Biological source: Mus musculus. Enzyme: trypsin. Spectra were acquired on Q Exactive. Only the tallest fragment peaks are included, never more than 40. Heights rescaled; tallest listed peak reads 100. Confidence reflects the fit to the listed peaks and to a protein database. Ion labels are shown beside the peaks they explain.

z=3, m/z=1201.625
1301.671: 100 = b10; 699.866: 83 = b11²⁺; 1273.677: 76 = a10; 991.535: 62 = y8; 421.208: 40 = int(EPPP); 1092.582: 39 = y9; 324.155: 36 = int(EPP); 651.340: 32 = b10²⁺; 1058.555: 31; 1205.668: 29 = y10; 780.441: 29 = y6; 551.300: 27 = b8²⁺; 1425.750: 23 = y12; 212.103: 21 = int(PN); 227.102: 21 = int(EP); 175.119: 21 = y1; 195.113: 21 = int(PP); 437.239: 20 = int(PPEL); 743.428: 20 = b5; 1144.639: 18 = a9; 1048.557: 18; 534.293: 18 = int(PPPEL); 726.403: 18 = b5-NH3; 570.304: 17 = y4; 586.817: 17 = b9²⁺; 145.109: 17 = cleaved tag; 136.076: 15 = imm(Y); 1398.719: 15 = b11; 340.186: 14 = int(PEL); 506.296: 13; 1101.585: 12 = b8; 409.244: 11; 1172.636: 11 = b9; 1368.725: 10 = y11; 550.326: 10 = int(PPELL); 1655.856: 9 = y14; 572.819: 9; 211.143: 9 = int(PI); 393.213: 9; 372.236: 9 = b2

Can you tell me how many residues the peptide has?
30 residues long.

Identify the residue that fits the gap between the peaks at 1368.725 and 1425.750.
Here the gap is 57.025, a match for glycine (G) with its residue mass of 57.021.

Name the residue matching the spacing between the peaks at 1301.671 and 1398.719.
Spacing 97.048 -> proline (P), residue mass 97.053.

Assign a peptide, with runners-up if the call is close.
[iTRAQ4plex]-INSQRPFNAEPPPELLTEGYITPNPIFFTR
Probability correct: 99%
Alternative assignments: none close

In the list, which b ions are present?
b2, b5, b8, b9, b10 and b11.

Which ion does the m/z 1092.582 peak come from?
m/z: 1092.582 | Ion: y9 | Description: the last 9 residues (TPNPIFFTR), charge 1+